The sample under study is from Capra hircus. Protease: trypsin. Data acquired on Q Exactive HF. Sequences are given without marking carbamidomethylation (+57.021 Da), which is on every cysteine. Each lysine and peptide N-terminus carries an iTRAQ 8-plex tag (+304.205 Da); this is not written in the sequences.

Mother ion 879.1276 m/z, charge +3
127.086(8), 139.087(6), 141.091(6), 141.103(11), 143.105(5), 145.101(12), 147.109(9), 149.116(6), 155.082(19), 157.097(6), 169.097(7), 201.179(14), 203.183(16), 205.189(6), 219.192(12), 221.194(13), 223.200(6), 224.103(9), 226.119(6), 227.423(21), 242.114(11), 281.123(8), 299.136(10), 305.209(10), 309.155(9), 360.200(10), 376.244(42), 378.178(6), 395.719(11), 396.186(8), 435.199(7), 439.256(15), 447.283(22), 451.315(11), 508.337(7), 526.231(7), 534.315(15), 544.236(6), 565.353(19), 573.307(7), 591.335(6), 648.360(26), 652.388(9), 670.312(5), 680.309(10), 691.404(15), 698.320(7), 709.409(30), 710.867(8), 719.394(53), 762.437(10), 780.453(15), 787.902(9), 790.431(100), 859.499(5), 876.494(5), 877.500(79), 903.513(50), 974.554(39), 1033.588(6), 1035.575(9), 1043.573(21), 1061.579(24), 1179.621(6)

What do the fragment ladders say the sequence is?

Since the precursor at m/z 879.1276 has charge 3+, its neutral mass is 2634.361 Da.

y ions in order from the C-terminus, measured from water plus a proton (19.018):
y1 451.315: +432.297 = K(+304.21)
y2 508.337: +57.022 = G
y3 565.353: +57.016 = G
y4 652.388: +87.035 = S
y5 709.409: +57.021 = G
y6 780.453: +71.044 = A
y7 877.500: +97.047 = P
y9 1035.575: +158.075 = a gap that may be A + S, or G + T (this step gives no order)
y11 1179.621: +144.046 = a gap that may be G + S (this step gives no order)
From the end of the y ladder to the whole peptide (MH+): 1455.75 = a gap, left open

b series (read from the N-terminus; start 1.007, a proton):
b1 376.244: +375.237 = A with the terminal +304.21
b2 447.283: +71.039 = A
b3 534.315: +87.032 = S
b4 591.335: +57.020 = G
b5 648.360: +57.025 = G
b6 719.394: +71.034 = A
b7 790.431: +71.037 = A
b8 903.513: +113.082 = L/I
b9 974.554: +71.041 = A
b10 1061.579: +87.025 = S

Across the two ladders, b 1061.579 to the complement of y 1179.621: 395.18 = a gap, left open

These singly charged ions give only part of the sequence: AASGGAALAS<gap 395.18><gap 144.046><gap 158.075>PAGSGGK. Leu and Ile weigh the same, so both are written L.

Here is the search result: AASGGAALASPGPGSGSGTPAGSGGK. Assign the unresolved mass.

PGPGS weighs 395.180, for the gap of 395.18.
GS weighs 144.053, for the gap of 144.046.
GT weighs 158.069, for the gap of 158.075.
Whole peptide: calculated 2634.382 Da, measured 2634.361.

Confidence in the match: 99%
Assigned peaks: 451.32 -> y1 | 508.34 -> y2 | 565.35 -> y3 | 652.39 -> y4 | 709.41 -> y5 | 780.45 -> y6 | 877.50 -> y7 | 439.26 -> y7²⁺ | 1035.58 -> y9 | 1179.62 -> y11 | 710.87 -> y14²⁺ | 787.90 -> y16²⁺ | 376.24 -> b1 | 447.28 -> b2 | 534.32 -> b3 | 591.34 -> b4 | 648.36 -> b5 | 719.39 -> b6 | 790.43 -> b7 | 903.51 -> b8 | 974.55 -> b9 | 1061.58 -> b10 | 691.40 -> y5-H2O | 762.44 -> y6-H2O | 859.50 -> y7-H2O | 1043.57 -> b10-H2O | 1033.59 -> a10 | 127.09 -> PG-CO internal | 141.10 -> PA-CO internal | 155.08 -> PG internal | 169.10 -> PA internal | 224.10 -> SPG-H2O internal | 226.12 -> PAG internal | 242.11 -> SPG internal | 309.16 -> PGPG internal | 396.19 -> PGPGS internal | 305.21 -> whole tag